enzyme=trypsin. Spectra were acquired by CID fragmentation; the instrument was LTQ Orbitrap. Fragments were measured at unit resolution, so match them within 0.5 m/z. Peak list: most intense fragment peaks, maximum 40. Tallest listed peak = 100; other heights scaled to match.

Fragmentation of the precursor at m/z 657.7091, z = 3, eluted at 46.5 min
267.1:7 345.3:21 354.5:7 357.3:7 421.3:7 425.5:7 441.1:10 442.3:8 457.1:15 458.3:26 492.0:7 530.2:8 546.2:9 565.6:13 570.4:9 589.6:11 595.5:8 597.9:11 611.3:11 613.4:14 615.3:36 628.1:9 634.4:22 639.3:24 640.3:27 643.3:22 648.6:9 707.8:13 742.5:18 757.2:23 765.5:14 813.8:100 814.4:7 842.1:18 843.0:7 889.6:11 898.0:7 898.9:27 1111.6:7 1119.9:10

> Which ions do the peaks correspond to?
345.3 (y3); 421.3 (y8(2+)); 457.1 (y9(2+)); 458.3 (y4); 530.2 (b9(2+)); 615.3 (b11(2+)); 640.3 (a6); 707.8 (b13(2+)); 742.5 (y7); 813.8 (b15(2+)); 898.9 (b17(2+) or y17-H2O(2+))

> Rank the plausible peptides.
RVDIPSYEVAVGQVIGLR
Confidence in the match: firm, 99%

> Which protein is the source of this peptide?
Small ribosomal subunit protein uS4 (rpsD, A0A2T5IR70), residues 126 to 143.

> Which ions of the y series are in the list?
y3, y4, y7, y8 and y9.

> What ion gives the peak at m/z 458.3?
For m/z 458.3, the assignment is y4: the last 4 residues (IGLR), charge 1+.

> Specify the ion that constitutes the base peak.
m/z 813.8 corresponds to b15(2+), i.e. the first 15 residues (RVDIPSYEVAVGQVI), charge 2+.